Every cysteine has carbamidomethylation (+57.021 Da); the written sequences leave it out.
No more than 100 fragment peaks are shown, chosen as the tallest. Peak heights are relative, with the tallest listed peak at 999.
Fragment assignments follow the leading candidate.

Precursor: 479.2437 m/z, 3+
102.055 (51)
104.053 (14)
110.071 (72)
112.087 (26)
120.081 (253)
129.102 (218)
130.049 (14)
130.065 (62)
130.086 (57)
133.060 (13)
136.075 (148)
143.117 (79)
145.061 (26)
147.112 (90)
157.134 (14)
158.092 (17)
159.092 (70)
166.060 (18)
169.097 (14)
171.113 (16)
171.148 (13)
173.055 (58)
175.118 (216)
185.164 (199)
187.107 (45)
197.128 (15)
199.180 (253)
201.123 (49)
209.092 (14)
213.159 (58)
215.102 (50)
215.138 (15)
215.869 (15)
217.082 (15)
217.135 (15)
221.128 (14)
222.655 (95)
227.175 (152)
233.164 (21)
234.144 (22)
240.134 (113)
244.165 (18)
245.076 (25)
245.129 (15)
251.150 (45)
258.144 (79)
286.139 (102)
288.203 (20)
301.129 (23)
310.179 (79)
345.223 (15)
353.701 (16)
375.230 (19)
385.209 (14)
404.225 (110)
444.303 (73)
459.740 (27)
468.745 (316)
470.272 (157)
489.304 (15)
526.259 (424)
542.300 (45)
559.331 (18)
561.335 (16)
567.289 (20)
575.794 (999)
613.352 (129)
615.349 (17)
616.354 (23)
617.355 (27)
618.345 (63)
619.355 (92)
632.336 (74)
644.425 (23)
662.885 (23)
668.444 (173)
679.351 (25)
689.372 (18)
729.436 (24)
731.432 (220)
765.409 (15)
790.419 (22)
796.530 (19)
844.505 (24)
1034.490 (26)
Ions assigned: [(175.118, "y1"), (444.303, "y3"), (222.655, "y3 2+"), (559.331, "y4"), (353.701, "y5 2+"), (404.225, "y6 2+"), (468.745, "y7 2+"), (526.259, "y8 2+"), (575.794, "y9 2+"), (632.336, "y10 2+"), (173.055, "b2"), (286.139, "b3"), (385.209, "b4"), (158.092, "y1-NH3"), (542.300, "y4-NH3"), (689.372, "y5-NH3"), (790.419, "y6-NH3"), (459.740, "y7-H2O 2+"), (1034.490, "y8-NH3"), (145.061, "a2"), (258.144, "a3"), (143.117, "int GI-CO"), (171.113, "int GI"), (185.164, "int IV-CO"), (187.107, "int VD-CO"), (213.159, "int IV"), (215.102, "int VD"), (217.082, "int DE-CO"), (245.076, "int DE"), (102.055, "imm E"), (112.087, "imm R-NH3"), (120.081, "imm F")]
Rank 1: DGIVDETFDLRR
How sure: confident
Formula: C61H98N18O22
Mass error: -0.7 ppm
Share of listed intensity explained: 56%
Cleavages seen: 9 of 11
Organism: Nasonia vitripennis
Precursor neutral mass: 1434.709 Da

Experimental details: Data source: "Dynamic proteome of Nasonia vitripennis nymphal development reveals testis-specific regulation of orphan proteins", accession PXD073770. The sample was taken from Nasonia vitripennis. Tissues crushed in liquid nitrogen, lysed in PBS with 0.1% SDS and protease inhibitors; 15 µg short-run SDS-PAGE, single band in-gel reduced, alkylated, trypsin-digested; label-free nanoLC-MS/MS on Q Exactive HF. Proteolytic enzyme: trypsin. Note that the instrument was Q Exactive HF.